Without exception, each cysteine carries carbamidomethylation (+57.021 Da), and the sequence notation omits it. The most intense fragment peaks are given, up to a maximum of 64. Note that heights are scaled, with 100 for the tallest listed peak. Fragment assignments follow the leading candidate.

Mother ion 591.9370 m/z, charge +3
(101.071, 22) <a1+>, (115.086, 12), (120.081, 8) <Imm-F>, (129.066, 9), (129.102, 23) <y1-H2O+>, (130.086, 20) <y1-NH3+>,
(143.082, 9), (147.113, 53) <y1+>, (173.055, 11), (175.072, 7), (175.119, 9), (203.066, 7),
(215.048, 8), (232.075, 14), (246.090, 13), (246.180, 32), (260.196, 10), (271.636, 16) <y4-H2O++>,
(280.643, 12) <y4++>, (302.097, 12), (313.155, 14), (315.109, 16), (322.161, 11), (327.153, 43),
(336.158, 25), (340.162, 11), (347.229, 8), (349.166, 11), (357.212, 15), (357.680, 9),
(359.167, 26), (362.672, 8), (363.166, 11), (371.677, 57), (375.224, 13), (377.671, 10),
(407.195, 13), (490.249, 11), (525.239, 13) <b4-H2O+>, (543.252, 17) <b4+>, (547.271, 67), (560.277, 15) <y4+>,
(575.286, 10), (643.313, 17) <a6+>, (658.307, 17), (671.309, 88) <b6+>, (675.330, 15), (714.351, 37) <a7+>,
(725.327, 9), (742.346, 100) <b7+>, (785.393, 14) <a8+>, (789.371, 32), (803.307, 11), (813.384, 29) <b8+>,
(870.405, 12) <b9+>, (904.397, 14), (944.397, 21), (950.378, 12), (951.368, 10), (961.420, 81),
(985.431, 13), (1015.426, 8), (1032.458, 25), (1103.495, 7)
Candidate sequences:
- QWLDGAAAGNDNEHFK via the M+1 peak, probability 80%

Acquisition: Sample origin: Homo sapiens. The sample: material: cell line; strain: TYKNUCP. The method of fragmentation was HCD.